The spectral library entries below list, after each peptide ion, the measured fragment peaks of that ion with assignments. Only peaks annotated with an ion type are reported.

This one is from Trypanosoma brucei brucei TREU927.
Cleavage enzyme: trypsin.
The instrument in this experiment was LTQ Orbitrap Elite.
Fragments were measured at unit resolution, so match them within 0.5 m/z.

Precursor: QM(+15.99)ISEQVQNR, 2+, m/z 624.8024
615.60: 100 precursor-H2O++;
417.20: 14 y3;
815.38: 9 b7-NH3;
860.41: 9 y7;
516.28: 6 y4;
644.34: 6 y5;
372.09: 5 b3-NH3;
773.39: 4 y6;
289.09: 4 y2;
259.04: 4 b2-NH3;
459.15: 4 b4-NH3;
861.38: 3 y7 M+1;
716.30: 2 b6-NH3;
418.21: 2 y3 M+1;
487.33: 2 y8++;
588.32: 2 b5-NH3;
816.41: 2 b7-NH3 M+1;
645.42: 2 y5 M+1;
774.45: 1 y6 M+1
Estimated probability: 0.99

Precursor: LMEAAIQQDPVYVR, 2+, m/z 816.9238
1004.56: 100 y8;
633.42: 70 y5;
876.50: 58 y7;
748.43: 48 y6;
1005.60: 39 y8 M+1;
629.37: 37 b6;
1117.72: 35 y9;
1000.53: 26 b9;
437.24: 20 y3;
885.58: 20 b8;
516.34: 20 b5;
634.43: 20 y5 M+1;
757.46: 20 b7;
1188.66: 19 y10;
877.55: 19 y7 M+1;
1001.60: 15 b9 M+1;
1118.71: 14 y9 M+1;
749.51: 12 y6 M+1;
1196.71: 11 b11;
498.35: 10 b5-H2O;
1458.86: 10 b13;
1189.66: 10 y10 M+1;
987.50: 9 y8-NH3;
1259.80: 9 y11;
758.42: 9 b7 M+1;
601.45: 8 a6;
1197.69: 8 b11 M+1;
694.88: 7 y12++;
1459.92: 7 b13 M+1;
760.63: 6 y13++;
445.31: 6 b4;
374.25: 5 b3;
517.37: 5 b5 M+1;
988.55: 5 y8-NH3 M+1;
859.49: 5 y7-NH3;
1359.72: 5 b12
Estimated probability: 0.99

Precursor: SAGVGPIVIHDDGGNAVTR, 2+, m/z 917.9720
1041.50: 100 y10;
761.07: 100 y15++;
839.18: 81 y17++;
1154.58: 70 y11;
674.36: 53 y7;
732.71: 53 y14++;
904.46: 48 y9;
1042.56: 43 y10 M+1;
1155.56: 39 y11 M+1;
1253.69: 36 y12;
789.41: 25 y8;
810.62: 23 y16++;
1254.64: 21 y12 M+1;
1161.72: 21 b12;
909.24: 17 precursor-H2O++;
1520.79: 17 y15;
663.39: 14 b8-H2O;
905.41: 14 y9 M+1;
564.34: 13 b7-H2O;
1162.70: 13 b12 M+1;
1521.80: 13 y15 M+1;
675.49: 12 y7 M+1;
794.46: 11 b9;
1046.64: 11 b11;
1464.82: 10 y14 M+1;
790.35: 9 y8 M+1;
1463.84: 9 y14;
776.51: 9 b9-H2O;
931.67: 7 b10;
1136.71: 6 y11-H2O;
1559.80: 6 b17;
681.45: 6 b8;
653.38: 6 a8;
1047.60: 5 b11 M+1;
617.44: 5 y6;
521.50: 5 y10++;
582.50: 5 b7;
627.50: 5 y12++;
565.45: 5 b7-H2O M+1;
932.70: 5 b10 M+1;
1023.55: 4 y10-H2O;
664.50: 4 b8-H2O M+1;
1366.73: 4 y13
Estimated probability: 0.99

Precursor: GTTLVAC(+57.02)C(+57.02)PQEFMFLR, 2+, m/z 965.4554
1227.61: 100 y9;
1458.69: 94 y11;
1387.65: 84 y10;
1067.64: 70 y8;
1228.66: 57 y9 M+1;
1459.69: 55 y11 M+1;
1068.69: 49 y8 M+1;
1388.77: 49 y10 M+1;
713.43: 30 y5;
566.38: 28 y4;
845.47: 25 b8-H2O;
454.40: 23 b5-H2O;
685.40: 22 b7-H2O;
863.36: 20 b8;
472.41: 19 b5;
1557.75: 16 y12;
842.58: 15 y6;
435.29: 15 y3;
543.44: 15 b6;
1217.63: 14 b11;
1558.87: 12 y12 M+1;
1495.71: 12 b13;
525.39: 12 b6-H2O;
703.33: 12 b7;
846.42: 11 b8-H2O M+1;
864.19: 8 b8 M+1
Estimated probability: 0.99